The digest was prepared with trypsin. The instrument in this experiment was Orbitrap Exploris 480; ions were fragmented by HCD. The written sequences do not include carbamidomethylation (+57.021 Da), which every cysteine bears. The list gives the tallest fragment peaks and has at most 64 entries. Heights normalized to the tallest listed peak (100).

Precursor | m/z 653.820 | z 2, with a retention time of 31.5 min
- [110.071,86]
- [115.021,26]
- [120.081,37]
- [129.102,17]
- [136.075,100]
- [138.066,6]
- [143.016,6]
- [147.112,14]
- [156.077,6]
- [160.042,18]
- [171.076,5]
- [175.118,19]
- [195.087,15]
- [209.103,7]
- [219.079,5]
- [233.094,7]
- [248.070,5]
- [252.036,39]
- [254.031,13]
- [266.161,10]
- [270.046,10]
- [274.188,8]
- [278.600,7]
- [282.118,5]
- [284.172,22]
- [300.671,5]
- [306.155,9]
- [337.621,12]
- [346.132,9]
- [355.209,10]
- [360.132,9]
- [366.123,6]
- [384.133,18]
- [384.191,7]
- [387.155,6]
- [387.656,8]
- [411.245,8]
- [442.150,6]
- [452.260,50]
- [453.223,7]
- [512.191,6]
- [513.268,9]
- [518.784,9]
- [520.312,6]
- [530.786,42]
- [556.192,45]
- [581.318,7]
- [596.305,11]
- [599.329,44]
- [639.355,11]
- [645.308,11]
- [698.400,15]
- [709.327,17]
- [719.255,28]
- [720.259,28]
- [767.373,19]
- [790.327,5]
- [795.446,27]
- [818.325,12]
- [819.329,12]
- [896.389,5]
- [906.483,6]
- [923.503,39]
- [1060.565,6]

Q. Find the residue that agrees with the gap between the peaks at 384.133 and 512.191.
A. The residue matching the gap of 128.058 is glutamine (Q), residue mass 128.059.

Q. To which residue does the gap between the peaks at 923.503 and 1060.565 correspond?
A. It works out to 137.062, which fits histidine (H) (residue mass 137.059).

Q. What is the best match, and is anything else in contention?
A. DMHQK[Formyl]VEHVR, probability 90%

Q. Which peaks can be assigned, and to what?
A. immonium H at 110.07, y(1) at 175.12, a(2) at 219.08, y(2) at 274.19, b(3)-H2O at 366.12, b(3) at 384.13, y(3) at 411.25, b(4) at 512.19, internal-QK[Formyl]VE at 513.27, y(8)++ at 530.79, y(9)++ at 596.31, y(5) at 639.36, precursor-NH3++ at 645.31, y(6) at 795.45, b(7) at 896.39, y(7)-NH3 at 906.48, y(7) at 923.50, y(8) at 1060.57

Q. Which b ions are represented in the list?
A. b3, b4 and b7.

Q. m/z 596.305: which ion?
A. The ion at m/z 596.305 is y(9)++, corresponding to the last 9 residues (MHQKVEHVR), charge 2+.